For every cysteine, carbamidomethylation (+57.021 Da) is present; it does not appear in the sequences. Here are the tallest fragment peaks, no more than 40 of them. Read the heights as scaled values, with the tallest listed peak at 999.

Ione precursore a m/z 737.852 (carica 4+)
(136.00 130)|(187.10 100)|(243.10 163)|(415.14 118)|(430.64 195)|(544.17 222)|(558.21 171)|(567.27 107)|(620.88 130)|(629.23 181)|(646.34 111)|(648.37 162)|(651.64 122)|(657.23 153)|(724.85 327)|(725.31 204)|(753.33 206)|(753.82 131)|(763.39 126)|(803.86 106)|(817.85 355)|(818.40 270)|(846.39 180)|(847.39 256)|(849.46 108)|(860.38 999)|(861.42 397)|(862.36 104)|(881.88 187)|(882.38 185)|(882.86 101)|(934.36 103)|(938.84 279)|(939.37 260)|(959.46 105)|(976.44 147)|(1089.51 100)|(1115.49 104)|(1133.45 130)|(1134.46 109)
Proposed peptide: AGSGCHLHLSLWEGEQNIVPDSDEIGK
Certainty: strong, 90%
Modifications: only the fixed ones
Formula: C126H194N36O44S
Calculated mass: 2947.3770 Da
Intensity explained: 54%
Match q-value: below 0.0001
Source protein: L-glutamine synthetase (Tery_4681, Q10VS8)
Location: 245-271
Order taken from the database: A1-L11, W12-E13, S22-K27
Fragment annotation: 187.10 = y2-NH3+ | 415.14 = b5-H2O+ | 430.64 = y8++ | 544.17 = y5-NH3+ | 567.27 = b11++ | 648.37 = y6+ | 724.85 = b13++ | 753.33 = b14++ | 763.39 = y7+ | 817.85 = b15++ | 860.38 = y8+ | 861.42 = y8+ 13C | 881.88 = b16++ | 938.84 = b17++ | 959.46 = y9+ | 1115.49 = b11-H2O+ | 1133.45 = b11+ or y20++

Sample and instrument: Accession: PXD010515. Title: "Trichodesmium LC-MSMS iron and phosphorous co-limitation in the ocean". The biological source of the sample is Trichodesmium erythraeum IMS101. Trichodesmium erythraeum IMS101 was grown under replete, iron-limited, phosphorus-limited and Fe/P co-limited conditions. Cell lines had been selected under 380 or 750 ppm CO2 for about 7 years. The study compares label-free proteomes across nutrient and CO2 treatments with three biological replicates each. The sample: strain: IMS101. The protease used was trypsin. Recorded on Orbitrap Fusion. The fragment scans are low resolution (about ±0.5 m/z).